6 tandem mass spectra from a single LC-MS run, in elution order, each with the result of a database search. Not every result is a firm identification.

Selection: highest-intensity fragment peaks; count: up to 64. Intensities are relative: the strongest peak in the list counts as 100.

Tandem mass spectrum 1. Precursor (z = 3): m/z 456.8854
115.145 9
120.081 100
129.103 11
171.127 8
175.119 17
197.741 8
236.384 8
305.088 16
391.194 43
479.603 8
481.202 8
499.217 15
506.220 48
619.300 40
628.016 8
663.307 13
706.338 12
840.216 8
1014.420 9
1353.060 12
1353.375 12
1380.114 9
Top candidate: KGESNFSLDSER (prob. 90%)
Mods: none
Formula: C56H89N17O23
Residues the ladder does not order: K1-F6, S10-E11
Assigned peaks:
120.081	F immonium
175.119	y1
391.194	y3
499.217	b5-NH3
506.220	y4
619.300	y5
663.307	b6
706.338	y6

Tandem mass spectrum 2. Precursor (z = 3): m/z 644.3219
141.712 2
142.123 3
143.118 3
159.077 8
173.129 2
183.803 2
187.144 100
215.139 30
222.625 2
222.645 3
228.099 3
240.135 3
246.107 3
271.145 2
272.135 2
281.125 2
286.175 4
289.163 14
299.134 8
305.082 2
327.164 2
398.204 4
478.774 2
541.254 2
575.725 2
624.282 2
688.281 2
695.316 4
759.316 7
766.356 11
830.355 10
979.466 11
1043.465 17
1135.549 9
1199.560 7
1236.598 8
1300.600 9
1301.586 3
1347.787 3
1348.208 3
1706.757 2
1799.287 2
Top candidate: no peptide assigned

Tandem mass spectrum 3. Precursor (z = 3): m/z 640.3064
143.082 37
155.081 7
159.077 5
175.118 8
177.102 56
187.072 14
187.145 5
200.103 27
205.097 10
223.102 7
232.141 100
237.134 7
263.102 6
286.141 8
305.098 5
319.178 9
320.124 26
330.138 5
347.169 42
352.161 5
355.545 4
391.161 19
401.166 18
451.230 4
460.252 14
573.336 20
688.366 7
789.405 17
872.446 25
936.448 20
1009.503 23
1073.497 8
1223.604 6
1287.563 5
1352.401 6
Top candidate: unidentified

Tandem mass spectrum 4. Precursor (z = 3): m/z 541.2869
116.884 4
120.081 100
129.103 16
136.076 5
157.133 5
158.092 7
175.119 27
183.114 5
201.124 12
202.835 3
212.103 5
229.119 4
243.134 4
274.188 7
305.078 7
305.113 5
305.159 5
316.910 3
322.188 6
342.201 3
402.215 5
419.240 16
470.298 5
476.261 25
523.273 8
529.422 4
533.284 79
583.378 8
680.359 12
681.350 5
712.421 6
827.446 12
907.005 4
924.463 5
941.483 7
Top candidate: unassigned

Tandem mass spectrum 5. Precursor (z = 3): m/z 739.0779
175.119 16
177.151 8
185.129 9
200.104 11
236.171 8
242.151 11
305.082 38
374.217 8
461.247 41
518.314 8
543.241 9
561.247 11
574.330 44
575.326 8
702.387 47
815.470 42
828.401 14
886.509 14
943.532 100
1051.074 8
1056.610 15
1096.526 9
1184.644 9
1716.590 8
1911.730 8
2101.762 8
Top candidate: no confident match

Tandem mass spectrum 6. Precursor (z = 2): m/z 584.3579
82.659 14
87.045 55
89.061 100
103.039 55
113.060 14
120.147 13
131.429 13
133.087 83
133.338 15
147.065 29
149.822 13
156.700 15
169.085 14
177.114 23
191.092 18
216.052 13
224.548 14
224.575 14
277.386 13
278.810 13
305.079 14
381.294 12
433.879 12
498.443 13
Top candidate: not identified

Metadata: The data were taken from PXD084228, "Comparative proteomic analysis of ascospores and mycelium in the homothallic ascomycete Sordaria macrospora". Sample: Sordaria macrospora. Sample conditions: genotype: wild type; medium: SWG medium. Protease used: trypsin. Note that the data were acquired on Q Exactive HF with HCD fragmentation.